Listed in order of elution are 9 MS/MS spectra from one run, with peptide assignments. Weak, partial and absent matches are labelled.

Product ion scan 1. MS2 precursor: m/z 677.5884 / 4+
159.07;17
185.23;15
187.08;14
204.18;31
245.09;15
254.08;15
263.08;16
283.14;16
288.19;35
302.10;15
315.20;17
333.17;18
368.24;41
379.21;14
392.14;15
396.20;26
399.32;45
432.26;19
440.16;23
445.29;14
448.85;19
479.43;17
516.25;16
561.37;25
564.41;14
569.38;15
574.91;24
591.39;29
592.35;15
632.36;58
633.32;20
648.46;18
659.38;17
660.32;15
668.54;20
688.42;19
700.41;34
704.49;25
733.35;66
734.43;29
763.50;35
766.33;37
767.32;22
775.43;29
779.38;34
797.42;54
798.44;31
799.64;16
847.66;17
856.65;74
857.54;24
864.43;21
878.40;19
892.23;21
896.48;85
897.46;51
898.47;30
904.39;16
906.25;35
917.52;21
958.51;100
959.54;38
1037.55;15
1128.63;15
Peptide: KHILVINDSQFDDEGVYTAEVEGK via the M+1 peak (confidence 99%)
Theoretical neutral mass: 2705.3184 Da | Backbone bonds with an ion: 14 of 23 | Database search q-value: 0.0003 | Protein match: Titin (TTN, Q8WZ42) | Observed mass: 2706.324 Da (M+1 peak)
Peak identities:
204.18: y2
315.20: y3-H2O
333.17: y3
379.21: b3
432.26: y4
448.85: y8(2+)
561.37: y5
574.91: b10(2+)
591.39: b5
592.35: b5 isotope
632.36: y6
633.32: y6 isotope
648.46: b11(2+)
704.49: b6
733.35: y7
734.43: y7 isotope
763.50: b13(2+)
847.66: b15-H2O(2+)
856.65: b15(2+)
878.40: y16-H2O(2+) or y8-H2O
896.48: y8
897.46: y8 isotope
906.25: b16(2+)

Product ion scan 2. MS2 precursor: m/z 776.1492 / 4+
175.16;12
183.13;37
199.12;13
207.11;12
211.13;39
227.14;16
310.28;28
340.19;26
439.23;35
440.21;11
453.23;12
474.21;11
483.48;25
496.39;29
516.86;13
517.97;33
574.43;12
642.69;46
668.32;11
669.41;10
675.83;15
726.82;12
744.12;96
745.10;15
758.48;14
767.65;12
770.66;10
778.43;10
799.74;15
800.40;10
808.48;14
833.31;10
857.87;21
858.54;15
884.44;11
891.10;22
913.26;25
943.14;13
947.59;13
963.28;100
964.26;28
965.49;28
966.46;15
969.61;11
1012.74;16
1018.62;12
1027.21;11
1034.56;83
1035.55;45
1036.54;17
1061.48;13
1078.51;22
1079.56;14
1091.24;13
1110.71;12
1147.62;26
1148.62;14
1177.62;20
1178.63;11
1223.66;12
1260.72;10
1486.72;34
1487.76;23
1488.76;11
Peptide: YASICQQNGIVPIVEPEILPD[-18.0106]GDHDLKR (confidence 20%) / YASICQQNGIVPIVEPEILPDGD[-18.0106]HDLKR (confidence 15%)
Observed mass: 3100.568 Da
Peak identities (best match):
175.16: y1
207.11: a2
517.97: y9(2+)
574.43: y10(2+)
642.69: y17(3+)
668.32: y5
744.12: b14(2+)
808.48: y14(2+) or b15(2+)
857.87: y15(2+)
963.28: y17(2+)
965.49: b9
966.46: b9 isotope
1012.74: y18(2+)
1034.56: y9
1035.55: y9 isotope
1061.48: b10-NH3
1078.51: b10
1079.56: b10 isotope
1147.62: y10
1148.62: y10 isotope
1177.62: b11
1178.63: b11 isotope
1260.72: y11
1486.72: y13 or b14

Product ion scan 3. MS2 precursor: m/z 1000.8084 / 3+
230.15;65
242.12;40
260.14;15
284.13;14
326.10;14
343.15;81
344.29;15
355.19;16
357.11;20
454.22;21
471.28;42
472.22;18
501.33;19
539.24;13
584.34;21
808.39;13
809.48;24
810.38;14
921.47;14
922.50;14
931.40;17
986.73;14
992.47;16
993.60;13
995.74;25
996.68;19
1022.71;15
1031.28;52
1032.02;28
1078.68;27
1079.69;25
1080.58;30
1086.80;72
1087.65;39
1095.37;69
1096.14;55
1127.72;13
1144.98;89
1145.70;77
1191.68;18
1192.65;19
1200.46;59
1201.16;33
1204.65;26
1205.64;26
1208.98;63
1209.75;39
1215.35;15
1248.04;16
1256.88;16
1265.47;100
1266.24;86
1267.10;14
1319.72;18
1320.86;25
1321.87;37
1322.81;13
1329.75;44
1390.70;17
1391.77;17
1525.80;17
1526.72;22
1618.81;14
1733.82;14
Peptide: NDLQLQVQAEQDN[+0.9840]LADAEERCDQLIK (confidence 70%) / NDLQLQVQAEQ[+0.9840]DNLADAEERCDQLIK (confidence 10%)
Observed mass: 2999.403 Da
Peak identities (best match):
230.15: b2
242.12: y2-H2O
260.14: y2
326.10: b3-NH3
343.15: b3
355.19: y3-H2O
454.22: b4-NH3
471.28: b4
472.22: b4 isotope
501.33: y4
584.34: b5
921.47: b8-H2O
922.50: b8-NH3 or y16-H2O(2+)
931.40: y16(2+)
992.47: b9-H2O
1022.71: y18-H2O(2+)
1031.28: y18(2+)
1095.37: y19(2+)
1144.98: y20(2+)
1204.65: y10
1208.98: y21(2+)
1256.88: y22-H2O(2+)
1265.47: y22(2+)
1319.72: y11
1320.86: y23-H2O(2+)
1329.75: y23(2+)
1390.70: y12
1391.77: y12 isotope
1618.81: y14
1733.82: y15

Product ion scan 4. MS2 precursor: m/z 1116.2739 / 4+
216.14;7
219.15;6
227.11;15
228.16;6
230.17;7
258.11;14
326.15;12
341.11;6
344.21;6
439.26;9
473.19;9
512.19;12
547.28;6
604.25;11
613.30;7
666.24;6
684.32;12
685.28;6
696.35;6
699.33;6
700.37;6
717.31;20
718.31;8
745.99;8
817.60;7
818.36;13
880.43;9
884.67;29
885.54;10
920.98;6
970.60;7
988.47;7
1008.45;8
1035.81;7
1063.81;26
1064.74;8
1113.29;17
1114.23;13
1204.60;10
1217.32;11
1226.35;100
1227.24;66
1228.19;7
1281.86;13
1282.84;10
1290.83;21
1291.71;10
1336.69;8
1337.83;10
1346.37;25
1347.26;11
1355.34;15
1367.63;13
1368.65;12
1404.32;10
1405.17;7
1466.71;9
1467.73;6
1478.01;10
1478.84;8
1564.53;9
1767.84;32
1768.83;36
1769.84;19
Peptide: SQQEMLYQTQVTAFVQ(deam)EPKVGETAPGFVYSEYEKEYEK (confidence 55%) / SQQEMLYQTQVTAFVQEPKVGETAPGFVYSEYEKEYEK via the M+1 peak (confidence 20%) / SQQEMLYQTQ(deam)VTAFVQEPKVGETAPGFVYSEYEKEYEK (confidence 10%)
Protein match: Titin (TTN, Q8WZ42) | Observed mass: 4461.066 Da
Peak identities (best match):
216.14: b2
258.11: y2-H2O
326.15: b3-H2O
344.21: b3
439.26: y3
473.19: b4
604.25: b5
684.32: y10(2+)
696.35: y5
699.33: b6-H2O
717.31: b6
718.31: b6 isotope
817.60: y21(3+)
880.43: b7
884.67: y14(2+)
988.47: y7
1008.45: b8
1063.81: y18(2+)
1113.29: y19(2+)
1204.60: y9
1336.69: b11
1367.63: y10
1368.65: y10 isotope
1404.32: y24(2+)
1466.71: y11
1467.73: y11 isotope
1478.01: y25(2+)
1767.84: y14
1768.83: y14 isotope

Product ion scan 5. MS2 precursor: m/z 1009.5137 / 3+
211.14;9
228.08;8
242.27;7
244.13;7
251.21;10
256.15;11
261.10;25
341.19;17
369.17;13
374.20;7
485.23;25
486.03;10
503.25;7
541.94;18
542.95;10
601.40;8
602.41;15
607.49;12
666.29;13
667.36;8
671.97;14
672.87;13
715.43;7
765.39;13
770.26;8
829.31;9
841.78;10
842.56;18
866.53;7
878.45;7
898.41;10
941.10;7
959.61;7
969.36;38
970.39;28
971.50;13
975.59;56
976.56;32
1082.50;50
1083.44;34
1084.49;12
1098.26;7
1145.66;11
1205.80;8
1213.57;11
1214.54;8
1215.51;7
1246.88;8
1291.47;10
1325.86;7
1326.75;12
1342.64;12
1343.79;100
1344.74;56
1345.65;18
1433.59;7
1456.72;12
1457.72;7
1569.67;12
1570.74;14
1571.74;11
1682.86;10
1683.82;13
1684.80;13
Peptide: HLEGMSDQAIMELN(deam)LPTGIPIVYELNK (confidence 45%) / HLEGMSDQAIMELNLPTGIPIVYELNK via the M+1 peak (confidence 45%)
Protein match: Phosphoglycerate mutase 2 (PGAM2, P15259) | Observed mass: 3025.519 Da
Peak identities (best match):
244.13: y2-NH3
251.21: b2
261.10: y2
374.20: y3
485.23: y4-H2O or b9(2+)
503.25: y4
541.94: b10(2+)
607.49: b11(2+)
666.29: y5
671.97: b12(2+)
765.39: y6
770.26: b7
842.56: b15(2+)
878.45: y7
898.41: b8
969.36: b9
970.39: b9 isotope
975.59: y8
976.56: y8 isotope
1082.50: b10
1083.44: b10 isotope
1145.66: y10
1213.57: b11
1214.54: b11 isotope
1246.88: y11
1325.86: y12-H2O
1326.75: y12-NH3
1342.64: b12
1343.79: y12
1344.74: y12 isotope
1456.72: y13
1457.72: y13 isotope
1570.74: b14
1571.74: b14 isotope
1683.82: b15
1684.80: b15 isotope

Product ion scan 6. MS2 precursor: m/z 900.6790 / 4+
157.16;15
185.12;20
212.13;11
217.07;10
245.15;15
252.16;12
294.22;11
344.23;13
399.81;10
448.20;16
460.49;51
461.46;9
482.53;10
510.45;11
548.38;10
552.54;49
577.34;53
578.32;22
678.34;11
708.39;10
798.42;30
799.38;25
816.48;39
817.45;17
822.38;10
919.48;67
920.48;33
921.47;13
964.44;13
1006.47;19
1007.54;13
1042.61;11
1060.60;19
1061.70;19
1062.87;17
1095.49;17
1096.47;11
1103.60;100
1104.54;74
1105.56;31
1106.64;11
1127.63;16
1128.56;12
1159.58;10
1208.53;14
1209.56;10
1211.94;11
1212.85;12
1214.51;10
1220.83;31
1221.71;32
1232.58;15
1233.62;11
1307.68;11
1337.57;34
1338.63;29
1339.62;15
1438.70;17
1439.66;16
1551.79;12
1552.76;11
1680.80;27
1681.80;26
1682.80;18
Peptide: IGYNPATVPFVPISGWHGDN(deam)MLEPSPNMPWFK (confidence 55%) / IGYNPATVPFVPISGWHGDNMLEPSPNMPWFK via the M+1 peak (confidence 20%)
Observed mass: 3598.687 Da
Peak identities (best match):
294.22: y2
448.20: b4
460.49: y7(2+)
552.54: y9(2+)
577.34: y4
578.32: y4 isotope
708.39: y5
798.42: b8-H2O
816.48: b8
817.45: b8 isotope
822.38: y6
919.48: y7
920.48: y7 isotope
1006.47: y8
1007.54: y8 isotope
1042.61: b10-H2O
1060.60: b10
1103.60: y9
1104.54: y9 isotope
1159.58: b11
1214.51: y10-H2O
1220.83: y21(2+)
1232.58: y10
1233.62: y10 isotope
1551.79: b29-H2O(2+)

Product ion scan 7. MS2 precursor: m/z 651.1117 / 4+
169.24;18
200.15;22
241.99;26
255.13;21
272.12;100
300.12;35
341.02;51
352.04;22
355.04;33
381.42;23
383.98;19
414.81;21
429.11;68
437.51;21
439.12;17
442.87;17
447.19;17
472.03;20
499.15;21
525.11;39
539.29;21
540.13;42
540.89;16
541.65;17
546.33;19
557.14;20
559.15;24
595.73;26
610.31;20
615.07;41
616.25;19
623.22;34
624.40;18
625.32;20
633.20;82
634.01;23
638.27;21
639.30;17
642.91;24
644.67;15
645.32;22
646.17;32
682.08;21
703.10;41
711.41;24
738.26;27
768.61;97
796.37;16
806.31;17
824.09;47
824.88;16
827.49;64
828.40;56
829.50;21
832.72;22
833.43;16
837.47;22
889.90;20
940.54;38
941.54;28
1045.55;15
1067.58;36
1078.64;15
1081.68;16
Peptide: WLPAGDALLQMITIHLPSPVTAQK via the M+1 peak (confidence 85%)
Theoretical neutral mass: 2599.4196 Da | Backbone bonds with an ion: 12 of 23 | Protein match: Elongation factor 2 (EEF2, P13639) | Observed mass: 2600.418 Da (M+1 peak)
Peak identities:
272.12: a2
300.12: b2
447.19: y4
525.11: b5
539.29: y10(2+)
546.33: y5
703.10: y13(2+)
711.41: b7
768.61: y14(2+)
806.31: b8-H2O
827.49: y8
832.72: y15(2+)
940.54: y9
941.54: y9 isotope
1067.58: y20(2+)

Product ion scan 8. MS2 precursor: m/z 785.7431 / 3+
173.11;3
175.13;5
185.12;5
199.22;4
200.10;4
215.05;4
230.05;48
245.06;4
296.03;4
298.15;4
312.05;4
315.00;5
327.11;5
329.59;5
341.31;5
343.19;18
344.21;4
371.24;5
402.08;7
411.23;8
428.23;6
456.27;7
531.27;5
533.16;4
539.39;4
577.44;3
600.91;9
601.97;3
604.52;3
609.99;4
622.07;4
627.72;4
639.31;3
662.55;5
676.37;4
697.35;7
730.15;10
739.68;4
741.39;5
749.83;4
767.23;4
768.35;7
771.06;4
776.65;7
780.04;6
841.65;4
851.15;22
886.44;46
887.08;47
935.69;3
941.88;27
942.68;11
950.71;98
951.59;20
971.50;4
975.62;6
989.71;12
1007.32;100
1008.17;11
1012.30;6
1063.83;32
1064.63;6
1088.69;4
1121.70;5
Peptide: NN(deam)LLQAELEELRAVVEQTER (confidence 60%) / N(deam)NLLQAELEELRAVVEQTER (confidence 25%)
Observed mass: 2354.207 Da
Peak identities (best match):
175.13: y1
230.05: b2
343.19: b3
456.27: b4
533.16: y4
600.91: y10(2+)
730.15: y12(2+)
851.15: y14(2+)
886.44: y15(2+)
941.88: y16-H2O(2+) or y16-NH3(2+)
950.71: y16(2+)
1007.32: y17(2+)
1063.83: y18(2+)

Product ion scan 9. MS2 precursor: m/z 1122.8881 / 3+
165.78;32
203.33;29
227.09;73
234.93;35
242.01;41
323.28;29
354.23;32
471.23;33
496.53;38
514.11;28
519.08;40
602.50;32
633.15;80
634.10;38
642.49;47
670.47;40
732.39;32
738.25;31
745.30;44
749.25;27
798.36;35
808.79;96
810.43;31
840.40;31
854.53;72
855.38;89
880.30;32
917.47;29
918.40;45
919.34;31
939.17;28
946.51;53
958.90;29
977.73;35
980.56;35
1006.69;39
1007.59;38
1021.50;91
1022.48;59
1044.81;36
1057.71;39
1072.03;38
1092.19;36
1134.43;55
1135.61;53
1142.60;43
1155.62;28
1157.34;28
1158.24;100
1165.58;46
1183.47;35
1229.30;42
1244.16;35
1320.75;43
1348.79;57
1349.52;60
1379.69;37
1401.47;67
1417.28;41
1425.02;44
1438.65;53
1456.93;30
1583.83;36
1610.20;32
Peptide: ILVQDDLGLPNGLTFDAFSSQLCWVDAGTNR via the M+1 peak (confidence 80%) / ILVQDDLGLPN[+0.9840]GLTFDAFSSQLCWVDAGTNR (confidence 5%)
Protein match: Nidogen-1 (NID1, P14543) | Observed mass: 3365.642 Da (M+1 peak)
Peak identities (best match):
227.09: b2
633.15: y6
634.10: y6 isotope
732.39: y7
854.53: b8
918.40: y8
919.34: y8 isotope
958.90: y17(2+)
1021.50: y9
1022.48: y9 isotope
1134.43: y10
1348.79: b13
1349.52: y12
1425.02: b26(2+)
1456.93: y27(2+)
1583.83: y14

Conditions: Species sampled: Homo sapiens. Cryosections lysed in SDS buffer with sonication, reduced (TCEP), alkylated (IAA), S-Trap trypsin digestion; nano-LC C18 120 min gradient, DIA acquisition on Orbitrap with iRT standards; MaxQuant library-based LFQ. Sample details: material: skeletal muscle biopsy; clinical group: healthy (no neuromuscular disorder); extract: whole tissue protein lysate, tryptic digest. The proteins underwent trypsin digestion. For these measurements the instrument was Orbitrap Fusion Lumos and fragmentation was done by HCD. Fragment m/z values are accurate only to about 0.5.